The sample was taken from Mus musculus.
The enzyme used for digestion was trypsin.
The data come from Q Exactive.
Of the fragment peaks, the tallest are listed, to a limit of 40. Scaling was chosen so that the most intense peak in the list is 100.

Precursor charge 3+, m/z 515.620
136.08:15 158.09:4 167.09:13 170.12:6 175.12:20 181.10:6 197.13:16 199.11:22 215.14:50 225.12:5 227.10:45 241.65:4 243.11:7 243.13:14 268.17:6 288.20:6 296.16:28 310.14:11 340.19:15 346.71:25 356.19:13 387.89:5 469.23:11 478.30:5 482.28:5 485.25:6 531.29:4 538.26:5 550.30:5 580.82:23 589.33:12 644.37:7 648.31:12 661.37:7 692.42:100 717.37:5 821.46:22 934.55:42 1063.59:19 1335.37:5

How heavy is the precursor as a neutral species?
1543.838 Da, which is the difference m/z − 1.00728 multiplied by 3.

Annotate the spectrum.
y1 +R = 175.12; y2 +L = 288.20; y3 +H(cam) = 482.28; y3^2 = 241.65; y5 +PL = 692.42; y5^2 = 346.71; y6 +E = 821.46; y7 +L = 934.55; y8 +E = 1063.59; y9^2 +P = 580.82; b2 +EI = 243.13; y1-NH3 = 158.09; b2-H2O = 225.12; b3-H2O = 296.16; a2 = 215.14; internal PE-CO = 199.11; internal PE = 227.10; internal PEL = 340.19; internal PELE = 469.23

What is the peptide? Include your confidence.
EIAAPELEPLH(cam)LR
Estimated confidence: fairly high, 90%

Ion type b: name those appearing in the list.
b2.

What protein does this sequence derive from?
Titin (Ttn, A2ASS6), residues 1677 to 1689.